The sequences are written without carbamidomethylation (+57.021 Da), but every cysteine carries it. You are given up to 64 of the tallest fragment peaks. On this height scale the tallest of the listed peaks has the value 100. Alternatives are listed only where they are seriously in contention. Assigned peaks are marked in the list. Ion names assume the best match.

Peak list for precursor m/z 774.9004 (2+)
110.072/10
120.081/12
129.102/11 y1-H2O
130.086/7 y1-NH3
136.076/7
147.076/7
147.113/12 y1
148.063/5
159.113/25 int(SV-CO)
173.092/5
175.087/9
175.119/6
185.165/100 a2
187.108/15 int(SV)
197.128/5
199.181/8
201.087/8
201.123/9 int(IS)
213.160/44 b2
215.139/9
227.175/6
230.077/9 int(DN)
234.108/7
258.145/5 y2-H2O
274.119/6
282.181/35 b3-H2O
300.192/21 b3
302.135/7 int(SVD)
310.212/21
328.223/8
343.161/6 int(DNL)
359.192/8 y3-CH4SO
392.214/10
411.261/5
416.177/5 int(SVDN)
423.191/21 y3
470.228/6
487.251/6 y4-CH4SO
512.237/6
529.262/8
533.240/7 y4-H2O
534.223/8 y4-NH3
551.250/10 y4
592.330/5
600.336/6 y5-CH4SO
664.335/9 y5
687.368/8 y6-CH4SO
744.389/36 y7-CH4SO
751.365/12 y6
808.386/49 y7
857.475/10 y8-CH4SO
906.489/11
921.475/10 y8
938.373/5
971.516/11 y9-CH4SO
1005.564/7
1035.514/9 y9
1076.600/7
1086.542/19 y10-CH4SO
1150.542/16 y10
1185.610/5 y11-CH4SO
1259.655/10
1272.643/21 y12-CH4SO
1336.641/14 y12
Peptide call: VISVDNLGSLQM(ox)EK (99%)
PTMs: oxidation on M12; Chemical formula: C65H113N17O24S; Theoretical neutral mass: 1547.7865 Da; Precursor error: -0.2 ppm; Matched intensity: 74%; Bonds covered: 11 of 13; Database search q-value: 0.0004; Source protein: Protein 60A (LOC126910825, A0A2H1WH31); Location: 181-194; Species: Spodoptera frugiperda; Neutral mass: 1547.786 Da

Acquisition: Organisms in this study: Spodoptera frugiperda and Trichoplusia ni. Sample conditions: strain: Sf21; material: cells; extract: tryptic peptides, high pH reversed-phase prefractionated; method: MaxQuant Andromeda peak list, HCD FTMS. Digested with trypsin. Charge deconvolution was applied to those fragments whose charge was readable.